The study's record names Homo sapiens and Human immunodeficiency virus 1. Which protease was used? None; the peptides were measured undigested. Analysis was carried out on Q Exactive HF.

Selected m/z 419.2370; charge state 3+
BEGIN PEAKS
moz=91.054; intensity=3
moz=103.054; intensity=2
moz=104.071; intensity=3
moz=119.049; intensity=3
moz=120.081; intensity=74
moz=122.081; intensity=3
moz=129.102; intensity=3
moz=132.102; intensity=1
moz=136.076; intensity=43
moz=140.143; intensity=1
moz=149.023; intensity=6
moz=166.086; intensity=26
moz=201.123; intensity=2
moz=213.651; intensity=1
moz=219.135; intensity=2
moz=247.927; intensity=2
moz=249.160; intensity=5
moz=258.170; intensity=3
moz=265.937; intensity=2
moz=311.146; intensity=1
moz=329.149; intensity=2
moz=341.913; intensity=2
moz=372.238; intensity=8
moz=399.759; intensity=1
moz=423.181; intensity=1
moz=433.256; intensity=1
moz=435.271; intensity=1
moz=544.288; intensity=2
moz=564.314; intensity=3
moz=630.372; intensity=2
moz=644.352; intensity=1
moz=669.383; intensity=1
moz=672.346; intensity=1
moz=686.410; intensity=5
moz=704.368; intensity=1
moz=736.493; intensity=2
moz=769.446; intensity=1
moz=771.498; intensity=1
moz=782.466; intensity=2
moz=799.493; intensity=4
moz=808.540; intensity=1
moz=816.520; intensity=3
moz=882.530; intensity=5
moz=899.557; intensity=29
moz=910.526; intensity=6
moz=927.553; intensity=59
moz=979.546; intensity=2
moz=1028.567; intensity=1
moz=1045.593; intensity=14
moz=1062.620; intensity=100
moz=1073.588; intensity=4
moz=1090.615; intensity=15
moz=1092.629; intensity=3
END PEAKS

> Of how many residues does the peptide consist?
Residues: 9.

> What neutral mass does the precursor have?
1254.689 Da, which is the difference m/z − 1.00728 multiplied by 3.

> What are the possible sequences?
1. YIRPRIQYF (99%)

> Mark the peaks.
1062.62: a(8); 120.08: Imm-F; 927.55: b(7); 136.08: Imm-Y; 899.56: a(7); 166.09: y(1); 1090.62: b(8); 910.53: b(7)-NH3; 686.41: b(5); 249.16: a(2); 1073.59: b(8)-NH3; 799.49: b(6); 1092.63: y(8); 979.55: y(7); 329.15: y(2); 782.47: b(6)-NH3; 433.26: b(3); 771.50: a(6); 669.38: b(5)-NH3

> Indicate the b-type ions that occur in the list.
b3, b5, b6, b7 and b8.

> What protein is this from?
Monocarboxylate transporter 2 (SLC16A7, O60669, Homo sapiens), residues 308 to 316.